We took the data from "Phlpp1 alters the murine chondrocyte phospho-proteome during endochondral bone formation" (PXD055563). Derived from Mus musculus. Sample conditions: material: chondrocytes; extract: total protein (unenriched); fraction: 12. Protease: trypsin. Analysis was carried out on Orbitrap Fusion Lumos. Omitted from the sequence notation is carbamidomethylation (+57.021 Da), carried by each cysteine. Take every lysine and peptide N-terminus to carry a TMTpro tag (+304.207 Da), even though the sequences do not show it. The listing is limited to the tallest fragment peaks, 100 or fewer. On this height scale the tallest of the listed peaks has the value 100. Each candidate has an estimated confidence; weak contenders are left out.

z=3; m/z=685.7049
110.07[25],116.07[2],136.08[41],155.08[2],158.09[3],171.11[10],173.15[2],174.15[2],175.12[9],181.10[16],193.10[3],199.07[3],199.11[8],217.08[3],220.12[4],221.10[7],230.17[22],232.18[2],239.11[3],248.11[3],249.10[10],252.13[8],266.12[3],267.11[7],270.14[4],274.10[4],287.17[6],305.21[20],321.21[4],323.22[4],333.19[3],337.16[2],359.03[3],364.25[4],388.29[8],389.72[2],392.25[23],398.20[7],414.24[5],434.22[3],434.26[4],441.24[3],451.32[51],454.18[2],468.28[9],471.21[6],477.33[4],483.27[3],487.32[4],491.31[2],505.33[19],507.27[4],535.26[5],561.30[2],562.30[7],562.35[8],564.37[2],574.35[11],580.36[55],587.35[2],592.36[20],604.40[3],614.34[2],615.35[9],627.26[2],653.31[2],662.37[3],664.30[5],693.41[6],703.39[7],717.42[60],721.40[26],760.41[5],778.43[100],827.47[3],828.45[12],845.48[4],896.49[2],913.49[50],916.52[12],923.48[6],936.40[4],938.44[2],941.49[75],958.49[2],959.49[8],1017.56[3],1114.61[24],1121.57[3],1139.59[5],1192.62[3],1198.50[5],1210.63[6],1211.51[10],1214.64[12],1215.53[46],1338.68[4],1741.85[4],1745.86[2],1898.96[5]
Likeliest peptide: SLSEGYPTAQHEK
Confidence in the match: very strong, 99%
Matched intensity: 75%
Bonds covered: 12 of 12
Source protein: Very long-chain specific acyl-CoA dehydrogenase, mitochondrial (Acadvl, P50544)
Taxon: Mus musculus
Precursor neutral mass: 2054.093 Da
Order taken from the database: none
Fragment assignments:
m/z 110.07: imm H
m/z 136.08: imm Y
m/z 171.11: int(PT-28)
m/z 181.10: int(PT-18)
m/z 199.07: int(SE-18)
m/z 199.11: int(PT)
m/z 217.08: int(SE)
m/z 239.11: int(HE-28)
m/z 249.10: int(HE-18)
m/z 252.13: int(PTA-18)
m/z 266.12: int(QH)
m/z 267.11: int(HE)
m/z 270.14: int(PTA)
m/z 274.10: int(SEG)
m/z 305.21: cleaved tag
m/z 337.16: int(AQH)
m/z 364.25: a1
m/z 392.25: b1
m/z 398.20: int(PTAQ)
m/z 414.24: y4-18^2
m/z 451.32: y1
m/z 477.33: a2
m/z 487.32: b2-18
m/z 505.33: b2
m/z 535.26: int(PTAQH)
m/z 562.35: y2-18
m/z 564.37: a3
m/z 574.35: b3-18
m/z 580.36: y2
m/z 592.36: b3
m/z 664.30: int(PTAQHE)
m/z 693.41: a4
m/z 703.39: b4-18
m/z 717.42: y3
m/z 721.40: b4
m/z 760.41: b5-18
m/z 778.43: b5
m/z 827.47: y4-18
m/z 828.45: y4-17
m/z 845.48: y4
m/z 913.49: a6
m/z 916.52: y5
m/z 923.48: b6-18
m/z 941.49: b6
m/z 1017.56: y6
m/z 1114.61: y7
m/z 1139.59: b8
m/z 1192.62: b9-18
m/z 1210.63: b9
m/z 1338.68: b10